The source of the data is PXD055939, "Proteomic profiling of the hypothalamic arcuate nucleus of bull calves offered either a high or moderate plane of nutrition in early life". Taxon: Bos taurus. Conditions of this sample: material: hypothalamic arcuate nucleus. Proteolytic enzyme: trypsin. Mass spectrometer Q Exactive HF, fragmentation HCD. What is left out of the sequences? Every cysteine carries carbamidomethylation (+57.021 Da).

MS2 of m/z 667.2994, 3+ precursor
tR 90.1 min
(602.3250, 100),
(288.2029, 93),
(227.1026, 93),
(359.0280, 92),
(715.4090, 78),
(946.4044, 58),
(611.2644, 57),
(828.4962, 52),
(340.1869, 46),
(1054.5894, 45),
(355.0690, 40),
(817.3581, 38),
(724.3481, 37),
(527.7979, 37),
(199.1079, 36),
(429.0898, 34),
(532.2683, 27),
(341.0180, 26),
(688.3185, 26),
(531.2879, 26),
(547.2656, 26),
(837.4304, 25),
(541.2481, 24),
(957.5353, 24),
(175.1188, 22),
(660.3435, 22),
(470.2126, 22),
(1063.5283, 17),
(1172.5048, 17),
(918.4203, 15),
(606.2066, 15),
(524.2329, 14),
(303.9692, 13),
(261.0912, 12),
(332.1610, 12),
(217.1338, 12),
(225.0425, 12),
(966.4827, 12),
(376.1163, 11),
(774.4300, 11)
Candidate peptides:
- MEDTEPFSPELLSAM[+15.9949]MR - about even
- MEDTEPFSPELLSAMM[+15.9949]R - about even
The fragments leave the site open.
From protein: Guanine nucleotide-binding protein G(o) subunit alpha (GNAO1, P08239)
Location: 114-130
Measured neutral mass: 1998.876 Da
Annotation (first sequence):
  175.1188 y1
  227.1026 y3++
  524.2329 y4
  611.2644 y5
  724.3481 y6
  837.4304 y7
  966.4827 y8
  1063.5283 y9
  532.2683 y9++
  261.0912 b2
  376.1163 b3
  606.2066 b5
  547.2656 y5-CH4SO
  332.1610 int(PFS)
  340.1869 int(PEL)